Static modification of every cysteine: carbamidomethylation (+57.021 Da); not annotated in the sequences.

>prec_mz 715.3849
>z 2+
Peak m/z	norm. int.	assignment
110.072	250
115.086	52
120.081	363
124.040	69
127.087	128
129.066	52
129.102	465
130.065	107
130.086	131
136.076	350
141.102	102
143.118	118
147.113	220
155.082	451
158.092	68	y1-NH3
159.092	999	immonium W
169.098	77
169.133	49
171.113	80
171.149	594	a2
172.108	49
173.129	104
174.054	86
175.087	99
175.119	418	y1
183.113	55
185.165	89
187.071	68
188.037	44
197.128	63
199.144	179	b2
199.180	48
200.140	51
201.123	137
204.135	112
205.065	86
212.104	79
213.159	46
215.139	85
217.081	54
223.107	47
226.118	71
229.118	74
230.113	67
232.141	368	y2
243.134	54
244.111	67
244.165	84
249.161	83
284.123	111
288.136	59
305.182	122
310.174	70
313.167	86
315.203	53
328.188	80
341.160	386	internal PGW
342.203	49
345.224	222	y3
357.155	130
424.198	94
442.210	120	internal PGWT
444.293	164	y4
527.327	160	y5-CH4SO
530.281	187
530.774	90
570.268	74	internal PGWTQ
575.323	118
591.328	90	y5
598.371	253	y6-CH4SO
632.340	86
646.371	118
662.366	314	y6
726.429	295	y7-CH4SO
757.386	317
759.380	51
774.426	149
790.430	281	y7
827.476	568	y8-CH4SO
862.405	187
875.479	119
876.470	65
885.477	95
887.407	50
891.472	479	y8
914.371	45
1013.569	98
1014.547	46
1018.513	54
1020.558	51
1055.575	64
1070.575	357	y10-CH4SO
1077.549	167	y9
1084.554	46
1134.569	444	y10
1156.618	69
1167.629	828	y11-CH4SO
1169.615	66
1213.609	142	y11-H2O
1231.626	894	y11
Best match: VVPGWTQAM(ox)VIGR
Posterior probability: 99%
Modifications: oxidation on M9
Chemical formula: C64H104N18O17S
Precursor error: +0.3 ppm
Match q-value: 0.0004
Order not fixed by the main ion series: none

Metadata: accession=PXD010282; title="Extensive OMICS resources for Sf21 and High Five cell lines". Organisms in this study: Spodoptera frugiperda and Trichoplusia ni. Recorded for this sample: strain: Sf21; material: cells; extract: tryptic peptides, high pH reversed-phase prefractionated; method: MaxQuant Andromeda peak list, HCD FTMS. The proteins underwent trypsin digestion. The software merged each recognised isotope cluster into one peak at charge 1.